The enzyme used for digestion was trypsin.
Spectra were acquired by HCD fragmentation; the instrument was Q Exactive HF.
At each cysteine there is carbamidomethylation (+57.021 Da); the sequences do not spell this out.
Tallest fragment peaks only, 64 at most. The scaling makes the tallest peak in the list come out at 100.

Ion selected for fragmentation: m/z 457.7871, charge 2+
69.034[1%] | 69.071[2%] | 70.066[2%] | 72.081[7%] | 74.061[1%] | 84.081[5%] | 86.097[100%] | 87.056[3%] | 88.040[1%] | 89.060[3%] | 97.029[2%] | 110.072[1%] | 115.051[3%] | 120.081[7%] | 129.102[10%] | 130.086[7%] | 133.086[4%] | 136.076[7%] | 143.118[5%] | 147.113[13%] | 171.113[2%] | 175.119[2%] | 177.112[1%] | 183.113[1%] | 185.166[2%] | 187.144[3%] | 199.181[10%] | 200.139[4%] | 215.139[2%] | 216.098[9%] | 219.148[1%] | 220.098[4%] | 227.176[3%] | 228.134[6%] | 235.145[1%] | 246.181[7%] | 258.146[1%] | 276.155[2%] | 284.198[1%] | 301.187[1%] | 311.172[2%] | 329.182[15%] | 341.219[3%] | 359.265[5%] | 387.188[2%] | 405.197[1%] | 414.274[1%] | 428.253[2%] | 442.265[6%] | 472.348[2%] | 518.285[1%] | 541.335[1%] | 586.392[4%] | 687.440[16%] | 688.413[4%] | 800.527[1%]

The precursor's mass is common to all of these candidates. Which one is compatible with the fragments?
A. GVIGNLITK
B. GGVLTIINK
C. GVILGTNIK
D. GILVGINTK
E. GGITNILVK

The answer is E.

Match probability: 0.99
Marked peaks: 86.10 = Imm-L/I | 687.44 = y6+ | 329.18 = b4+ | 147.11 = y1+ | 199.18 = IL-CO internal | 129.10 = y1-H2O+ | 216.10 = TN internal | 130.09 = y1-NH3+ | 72.08 = Imm-V | 246.18 = y2+ | 442.27 = ITNI internal | 228.13 = b3+ | 359.27 = y3+ | 84.08 = Imm-K-NH3 | 143.12 = GI-CO internal | 200.14 = a3+ | 586.39 = y5+ | 115.05 = b2+ | 341.22 = NIL internal | 187.14 = IT-CO internal | 227.18 = IL internal | 87.06 = a2+ | 215.14 = IT internal | 472.35 = y4+ | 311.17 = b4-H2O+ | 171.11 = GI internal | 74.06 = Imm-T | 301.19 = a4+ | 800.53 = y7+